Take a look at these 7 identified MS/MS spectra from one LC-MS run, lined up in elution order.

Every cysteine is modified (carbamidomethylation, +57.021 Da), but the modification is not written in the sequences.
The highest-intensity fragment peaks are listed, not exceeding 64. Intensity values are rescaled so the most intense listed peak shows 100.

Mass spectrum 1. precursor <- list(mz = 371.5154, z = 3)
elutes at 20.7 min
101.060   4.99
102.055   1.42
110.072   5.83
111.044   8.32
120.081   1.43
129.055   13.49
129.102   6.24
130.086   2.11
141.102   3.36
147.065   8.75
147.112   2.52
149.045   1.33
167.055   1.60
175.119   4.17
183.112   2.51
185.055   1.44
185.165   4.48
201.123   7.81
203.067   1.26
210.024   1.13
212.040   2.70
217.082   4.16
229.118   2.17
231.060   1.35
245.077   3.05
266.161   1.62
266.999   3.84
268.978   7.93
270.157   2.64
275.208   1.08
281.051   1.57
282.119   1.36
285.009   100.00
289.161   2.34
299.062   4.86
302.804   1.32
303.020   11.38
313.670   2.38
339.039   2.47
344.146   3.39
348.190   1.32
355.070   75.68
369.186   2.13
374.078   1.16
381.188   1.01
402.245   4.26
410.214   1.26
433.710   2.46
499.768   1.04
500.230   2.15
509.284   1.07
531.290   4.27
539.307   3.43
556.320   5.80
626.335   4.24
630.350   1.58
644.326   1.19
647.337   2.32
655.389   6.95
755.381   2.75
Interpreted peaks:
* 175.119 = y1 +R
* 289.161 = y2 +N
* 402.245 = y3 +I
* 539.307 = y4 +H
* 270.157 = y4 2+
* 626.335 = y5 +S
* 313.670 = y5 2+
* 755.381 = y6 +E
* 500.230 = y8 2+ +DE
* 229.118 = b2 +LD
* 369.186 = y6-H2O 2+
* 433.710 = y7-H2O 2+
* 201.123 = a2
* 102.055 = Imm-E
* 110.072 = Imm-H
Proposed peptides:
1. LDEESHINR 90%
Backbone bonds with an ion: 8 of 8
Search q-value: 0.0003
Neutral mass: 1111.524 Da

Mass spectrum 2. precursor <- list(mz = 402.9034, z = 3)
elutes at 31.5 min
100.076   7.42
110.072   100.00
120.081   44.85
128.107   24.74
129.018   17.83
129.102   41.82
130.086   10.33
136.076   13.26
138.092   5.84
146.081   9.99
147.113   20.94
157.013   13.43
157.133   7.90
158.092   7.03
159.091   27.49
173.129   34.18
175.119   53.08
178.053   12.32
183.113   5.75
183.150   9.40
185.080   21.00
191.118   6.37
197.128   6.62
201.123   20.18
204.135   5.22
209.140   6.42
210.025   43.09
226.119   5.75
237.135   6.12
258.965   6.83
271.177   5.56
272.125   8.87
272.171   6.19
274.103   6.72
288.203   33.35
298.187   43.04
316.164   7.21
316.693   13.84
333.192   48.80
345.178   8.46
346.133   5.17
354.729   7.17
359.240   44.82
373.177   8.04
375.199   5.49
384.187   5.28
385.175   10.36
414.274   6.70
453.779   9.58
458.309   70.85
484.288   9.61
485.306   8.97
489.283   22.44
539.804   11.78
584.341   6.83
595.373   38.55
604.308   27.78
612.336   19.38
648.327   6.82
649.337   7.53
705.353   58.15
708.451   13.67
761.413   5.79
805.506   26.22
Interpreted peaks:
* 175.119 = y1 +R
* 288.203 = y2 +I
* 359.240 = y3 +A
* 458.309 = y4 +V
* 595.373 = y5 +H
* 298.187 = y5 2+
* 708.451 = y6 +L
* 354.729 = y6 2+
* 805.506 = y7 +P
* 453.779 = y8 2+ +T
* 539.804 = y10 2+ +GD
* 612.336 = b6
* 375.199 = b7 2+ +H
* 158.092 = y1-NH3
* 271.177 = y2-NH3
* 384.187 = b4-H2O
* 385.175 = b4-NH3
* 584.341 = a6
* 209.140 = int(HV-CO)
* 237.135 = int(HV)
* 274.103 = int(GDT)
* 110.072 = Imm-H
Proposed peptides:
1. KGDTPLHVAIR 99%
Backbone bonds with an ion: 9 of 10
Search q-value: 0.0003
Neutral mass: 1205.688 Da

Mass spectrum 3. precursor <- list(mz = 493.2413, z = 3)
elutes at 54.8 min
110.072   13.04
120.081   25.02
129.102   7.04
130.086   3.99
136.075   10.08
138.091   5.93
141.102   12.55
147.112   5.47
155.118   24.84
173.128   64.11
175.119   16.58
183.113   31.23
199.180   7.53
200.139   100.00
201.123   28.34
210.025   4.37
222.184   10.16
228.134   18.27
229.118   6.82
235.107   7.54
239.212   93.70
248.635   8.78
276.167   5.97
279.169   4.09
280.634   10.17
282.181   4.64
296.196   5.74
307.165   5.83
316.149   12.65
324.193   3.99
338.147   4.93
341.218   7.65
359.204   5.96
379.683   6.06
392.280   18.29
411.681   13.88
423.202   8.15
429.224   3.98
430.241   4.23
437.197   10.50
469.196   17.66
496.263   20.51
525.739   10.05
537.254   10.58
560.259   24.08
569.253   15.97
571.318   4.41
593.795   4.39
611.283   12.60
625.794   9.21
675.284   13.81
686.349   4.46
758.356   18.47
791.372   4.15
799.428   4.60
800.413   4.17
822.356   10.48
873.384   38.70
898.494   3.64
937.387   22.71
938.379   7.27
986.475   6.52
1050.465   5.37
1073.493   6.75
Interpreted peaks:
* 175.119 = y1 +R
* 276.167 = y2 +T
* 423.202 = y3 +M(+15.99)
* 560.259 = y4 +H
* 280.634 = y4 2+
* 675.284 = y5 +D
* 338.147 = y5 2+
* 822.356 = y6 +F
* 411.681 = y6 2+
* 937.387 = y7 +D
* 469.196 = y7 2+
* 1050.465 = y8 +I
* 525.739 = y8 2+
* 569.253 = y9 2+ +S
* 625.794 = y10 2+ +L
* 228.134 = b2 +NL
* 341.218 = b3 +L
* 359.204 = y3-CH4SO
* 496.263 = y4-CH4SO
* 248.635 = y4-CH4SO 2+
* 758.356 = y6-CH4SO
* 379.683 = y6-CH4SO 2+
* 873.384 = y7-CH4SO
* 437.197 = y7-CH4SO 2+
* 1073.493 = y9-CH4SO
* 537.254 = y9-CH4SO 2+
* 593.795 = y10-CH4SO 2+
* 324.193 = b3-NH3
* 200.139 = a2
* 316.149 = int(SID)
* 110.072 = Imm-H
* 120.081 = Imm-F
Proposed peptides:
1. NLLSIDFDHM(+15.99)TR 99%
Backbone bonds with an ion: 10 of 11
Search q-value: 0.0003
Neutral mass: 1476.702 Da

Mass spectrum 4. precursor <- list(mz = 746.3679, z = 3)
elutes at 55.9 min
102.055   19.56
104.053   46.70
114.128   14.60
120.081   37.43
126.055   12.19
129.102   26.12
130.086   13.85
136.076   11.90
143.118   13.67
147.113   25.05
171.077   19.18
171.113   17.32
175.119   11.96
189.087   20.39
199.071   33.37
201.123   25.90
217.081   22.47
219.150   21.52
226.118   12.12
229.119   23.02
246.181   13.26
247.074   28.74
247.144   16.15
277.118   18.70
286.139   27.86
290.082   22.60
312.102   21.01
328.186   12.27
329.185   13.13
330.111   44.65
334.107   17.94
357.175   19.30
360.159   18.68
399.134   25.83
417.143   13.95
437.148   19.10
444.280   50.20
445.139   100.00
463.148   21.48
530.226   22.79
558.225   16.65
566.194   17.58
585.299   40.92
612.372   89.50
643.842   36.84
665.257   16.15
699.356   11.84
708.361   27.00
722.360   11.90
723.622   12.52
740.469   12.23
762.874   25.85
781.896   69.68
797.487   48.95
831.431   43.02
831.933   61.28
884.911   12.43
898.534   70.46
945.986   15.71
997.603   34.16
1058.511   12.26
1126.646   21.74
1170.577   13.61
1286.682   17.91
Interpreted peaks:
* 147.113 = y1 +K
* 246.181 = y2 +V
* 444.280 = y4 +PT
* 612.372 = y6 +PA
* 740.469 = y7 +K
* 797.487 = y8 +G
* 898.534 = y9 +T
* 997.603 = y10 +V
* 1126.646 = y11 +E
* 1286.682 = y12 +C
* 643.842 = y12 2+
* 708.361 = y13 2+ +E
* 781.896 = y14 2+ +F
* 831.431 = y15 2+ +V
* 217.081 = b2 +ES
* 463.148 = b4 +MD
* 129.102 = y1-H2O
* 130.086 = y1-NH3
* 699.356 = y13-H2O 2+
* 199.071 = b2-H2O
* 330.111 = b3-H2O
* 445.139 = b4-H2O
* 558.225 = b5-H2O
* 102.055 = a1
* 189.087 = a2
* 201.123 = int(VT)
* 219.150 = int(VF-CO)
* 229.119 = int(DI)
* 247.074 = int(MD)
* 247.144 = int(VF)
* 277.118 = int(FE)
* 290.082 = int(EC)
* 328.186 = int(DIV)
* 334.107 = int(SMD)
* 360.159 = int(MDI)
* 437.148 = int(FEC)
* 566.194 = int(FECE)
* 104.053 = Imm-M
* 120.081 = Imm-F
* 831.933 = y15 2+ 13C
Proposed peptides:
1. ESMDIVFECEVTGKPAPTVK 99%
Backbone bonds with an ion: 15 of 19
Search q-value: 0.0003
Neutral mass: 2236.082 Da

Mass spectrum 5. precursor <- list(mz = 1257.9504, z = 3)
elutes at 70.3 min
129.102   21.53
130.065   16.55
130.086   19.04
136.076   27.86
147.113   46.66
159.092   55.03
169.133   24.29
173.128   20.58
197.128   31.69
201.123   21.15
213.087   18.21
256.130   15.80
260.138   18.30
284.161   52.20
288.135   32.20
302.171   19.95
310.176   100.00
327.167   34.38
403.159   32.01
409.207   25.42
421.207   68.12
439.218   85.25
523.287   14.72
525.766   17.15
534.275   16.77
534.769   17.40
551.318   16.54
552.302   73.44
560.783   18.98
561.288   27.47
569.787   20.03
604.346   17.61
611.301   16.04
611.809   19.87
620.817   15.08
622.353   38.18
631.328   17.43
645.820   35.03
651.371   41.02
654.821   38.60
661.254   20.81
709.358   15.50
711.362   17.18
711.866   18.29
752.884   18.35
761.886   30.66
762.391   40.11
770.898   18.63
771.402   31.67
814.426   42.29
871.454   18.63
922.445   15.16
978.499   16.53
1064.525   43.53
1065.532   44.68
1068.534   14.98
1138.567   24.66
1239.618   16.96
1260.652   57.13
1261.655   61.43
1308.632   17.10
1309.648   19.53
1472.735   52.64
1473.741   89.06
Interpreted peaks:
* 147.113 = y1 +K
* 310.176 = y2 +Y
* 439.218 = y3 +E
* 552.302 = y4 +I
* 651.371 = y5 +V
* 814.426 = y6 +Y
* 1064.525 = y8 +SY
* 1260.652 = y10 +PV
* 1472.735 = y12 +PD
* 327.167 = b4
* 523.287 = b6 +PV
* 622.353 = b7 +V
* 1138.567 = b12
* 1239.618 = b13 +T
* 129.102 = y1-H2O
* 130.086 = y1-NH3
* 421.207 = y3-H2O
* 604.346 = b7-H2O
* 1308.632 = b14-H2O
* 1309.648 = b14-NH3
* 169.133 = int(PV-CO)
* 173.128 = int(VT-CO)
* 197.128 = int(PV)
* 201.123 = int(VT)
* 213.087 = int(PD)
* 256.130 = int(PGT)
* 260.138 = int(TW-CO)
* 284.161 = int(PVS)
* 288.135 = int(TW)
* 302.171 = int(TSI)
* 403.159 = int(TWD)
* 409.207 = int(PDPV)
* 551.318 = int(PGTPVV)
* 709.358 = int(PVSYYV)
* 136.076 = Imm-Y
* 159.092 = Imm-W
* 1065.532 = y8 13C
* 1261.655 = y10 13C
* 1473.741 = y12 13C
Proposed peptides:
1. APGTPVVTENTATSITVTWDSGNPDPVSYYVIEYK 90%
Backbone bonds with an ion: 14 of 34
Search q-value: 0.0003
Neutral mass: 3770.829 Da

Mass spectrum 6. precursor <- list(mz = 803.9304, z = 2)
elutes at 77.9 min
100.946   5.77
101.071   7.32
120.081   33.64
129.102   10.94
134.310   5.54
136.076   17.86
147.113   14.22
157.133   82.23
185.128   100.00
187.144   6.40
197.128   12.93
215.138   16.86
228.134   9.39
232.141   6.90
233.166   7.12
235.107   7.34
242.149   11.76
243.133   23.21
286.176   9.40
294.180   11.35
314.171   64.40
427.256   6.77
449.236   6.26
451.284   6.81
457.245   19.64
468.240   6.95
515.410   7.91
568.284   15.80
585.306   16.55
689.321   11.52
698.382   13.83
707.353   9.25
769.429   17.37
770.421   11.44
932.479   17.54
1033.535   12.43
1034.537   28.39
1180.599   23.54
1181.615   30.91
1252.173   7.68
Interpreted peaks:
* 147.113 = y1 +K
* 294.180 = y2 +F
* 457.245 = y3 +Y
* 585.306 = y4 +Q
* 698.382 = y5 +L
* 769.429 = y6 +A
* 932.479 = y7 +Y
* 1033.535 = y8 +T
* 1180.599 = y9 +F
* 185.128 = b2 +AL
* 314.171 = b3 +E
* 427.256 = b4 +I
* 129.102 = y1-H2O
* 568.284 = y4-NH3
* 157.133 = a2
* 286.176 = a3
* 215.138 = int(LE-CO)
* 235.107 = int(YA)
* 242.149 = int(LQ)
* 243.133 = int(LE)
* 101.071 = Imm-Q
* 120.081 = Imm-F
* 136.076 = Imm-Y
Proposed peptides:
1. ALEIFTYALQYFK 99%
Backbone bonds with an ion: 11 of 12
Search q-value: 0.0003
Neutral mass: 1605.846 Da

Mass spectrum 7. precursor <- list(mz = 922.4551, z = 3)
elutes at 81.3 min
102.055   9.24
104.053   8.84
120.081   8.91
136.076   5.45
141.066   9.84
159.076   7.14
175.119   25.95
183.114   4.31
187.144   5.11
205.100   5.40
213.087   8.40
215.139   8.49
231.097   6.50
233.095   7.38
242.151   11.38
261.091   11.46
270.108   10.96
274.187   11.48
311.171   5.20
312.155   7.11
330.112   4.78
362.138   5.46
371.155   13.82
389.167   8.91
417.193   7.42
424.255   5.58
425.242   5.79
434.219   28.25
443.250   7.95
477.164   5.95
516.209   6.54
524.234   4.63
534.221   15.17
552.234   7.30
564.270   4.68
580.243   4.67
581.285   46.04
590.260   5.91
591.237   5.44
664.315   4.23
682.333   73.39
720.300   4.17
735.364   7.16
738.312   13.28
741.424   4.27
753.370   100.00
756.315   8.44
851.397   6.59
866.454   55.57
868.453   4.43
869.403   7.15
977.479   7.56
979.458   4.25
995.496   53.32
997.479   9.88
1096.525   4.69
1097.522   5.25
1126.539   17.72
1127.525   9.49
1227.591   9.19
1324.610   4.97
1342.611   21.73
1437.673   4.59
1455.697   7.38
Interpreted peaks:
* 175.119 = y1 +R
* 274.187 = y2 +V
* 434.219 = y3 +C
* 581.285 = y4 +F
* 682.333 = y5 +T
* 753.370 = y6 +A
* 866.454 = y7 +L
* 995.496 = y8 +E
* 1126.539 = y9 +M
* 1227.591 = y10 +T
* 1342.611 = y11 +D
* 1455.697 = y12 +L
* 159.076 = b2 +GT
* 389.167 = b4 +ET
* 552.234 = b5 +Y
* 756.315 = b7 +GF
* 869.403 = b8 +I
* 1096.525 = b10 +QV
* 417.193 = y3-NH3
* 735.364 = y6-H2O
* 977.479 = y8-H2O
* 1324.610 = y11-H2O
* 1437.673 = y12-H2O
* 141.066 = b2-H2O
* 270.108 = b3-H2O
* 371.155 = b4-H2O
* 534.221 = b5-H2O
* 591.237 = b6-H2O
* 738.312 = b7-H2O
* 851.397 = b8-H2O
* 979.458 = b9-H2O
* 524.234 = a5
* 187.144 = int(TL-CO)
* 205.100 = int(TM-CO)
* 213.087 = int(TE-H2O)
* 215.139 = int(TL)
* 231.097 = int(TE)
* 233.095 = int(TM)
* 242.151 = int(IQ)
* 261.091 = int(ME)
* 362.138 = int(TME)
* 443.250 = int(TLLD)
* 477.164 = int(DTME)
* 102.055 = Imm-E
* 104.053 = Imm-M
* 120.081 = Imm-F
* 136.076 = Imm-Y
* 1097.522 = b10 13C
Proposed peptides:
1. GTETYGFIQVTLLDTMELATFCVR 99%
Backbone bonds with an ion: 18 of 23
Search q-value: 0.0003
Neutral mass: 2764.343 Da

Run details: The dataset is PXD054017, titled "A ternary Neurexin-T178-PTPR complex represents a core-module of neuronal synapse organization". Species in the dataset: Mus musculus and Rattus norvegicus. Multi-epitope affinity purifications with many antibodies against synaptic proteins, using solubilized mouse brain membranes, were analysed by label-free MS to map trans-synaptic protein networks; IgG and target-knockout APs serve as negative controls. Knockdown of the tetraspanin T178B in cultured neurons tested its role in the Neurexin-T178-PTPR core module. For digestion, trypsin was used.